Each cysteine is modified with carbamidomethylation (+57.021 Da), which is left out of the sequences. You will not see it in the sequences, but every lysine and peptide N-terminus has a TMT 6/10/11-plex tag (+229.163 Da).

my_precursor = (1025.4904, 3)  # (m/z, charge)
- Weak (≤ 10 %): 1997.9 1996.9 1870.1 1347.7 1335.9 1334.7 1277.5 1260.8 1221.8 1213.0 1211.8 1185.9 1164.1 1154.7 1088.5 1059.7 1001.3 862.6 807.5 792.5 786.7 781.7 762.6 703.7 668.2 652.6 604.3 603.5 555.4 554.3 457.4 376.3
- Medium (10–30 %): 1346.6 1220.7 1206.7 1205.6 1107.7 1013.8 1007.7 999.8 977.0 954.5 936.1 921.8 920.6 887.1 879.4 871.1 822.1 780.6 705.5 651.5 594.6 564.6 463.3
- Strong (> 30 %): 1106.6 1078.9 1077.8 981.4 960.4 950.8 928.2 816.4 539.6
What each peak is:
376.3	y1
463.3	y2
539.6	y8++
564.6	y3
603.5	y9++
651.5	y4
652.6	y4 iso1
668.2	y10++
703.7	y11++
705.5	b5
780.6	y5
781.7	y5 iso1
786.7	b14-H3PO4++
792.5	b6
816.4	y13++
822.1	b15-H3PO4++
871.1	b15++
879.4	y15-H3PO4++
920.6	b7
928.2	y15++
950.8	b17-H3PO4++
999.8	b17++
1007.7	b8
1059.7	y8-H2O
1077.8	y8
1078.9	y8 iso1
1088.5	b9-H2O
1106.6	b9
1107.7	b9 iso1
1164.1	b21-H3PO4++
1185.9	y20++
1205.6	y9
1206.7	y9 iso1
1213.0	b21++
1220.7	b10
1221.8	b10 iso1
1260.8	b11-NH3
1277.5	b11
1334.7	y10
1335.9	y10 iso1
1346.6	b12-H3PO4
1347.7	b12-H3PO4 iso1
1996.9	b18-H3PO4
Rank 1: DTSATSQSVNGS[Phospho]PQAEQPSLESTSK (confidence 0.99)
Elemental formula: C117[13C]8H207N32[15N]2O53P | Mass error: -0.0 ppm | Share of listed intensity explained: 74% | Bonds covered: 17 of 24 | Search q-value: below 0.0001 | Species: Homo sapiens | Measured neutral mass: 3073.449 Da | Order not shown by the fragments: D1-T5, P13-Q14, P18-L20

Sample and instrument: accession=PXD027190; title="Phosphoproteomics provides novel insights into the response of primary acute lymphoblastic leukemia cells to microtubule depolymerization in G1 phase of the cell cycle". The sample is from Homo sapiens. The study asks which protein expression and phosphorylation changes follow microtubule depolymerization by vincristine in G1-phase primary acute lymphoblastic leukemia cells. Elutriated G1 cells were treated with vehicle or vincristine for 12 h, with or without palbociclib pretreatment to block death induction, in biological triplicate and measured by TMT-multiplexed phosphoproteomics and total proteomics. Experimental condition: strain: ALL-5 primary acute lymphoblastic leukemia cells; material: cells (G1 phase, elutriated); health: acute lymphoblastic leukemia; medium: Iscove's Modified Dulbecco's Medium with supplements; extract: phosphopeptide enriched (TiO2 and Fe-NTA). The proteins underwent trypsin digestion. Spectra from Orbitrap Fusion Lumos. Fragment masses are of low resolution, good to about 0.5 m/z.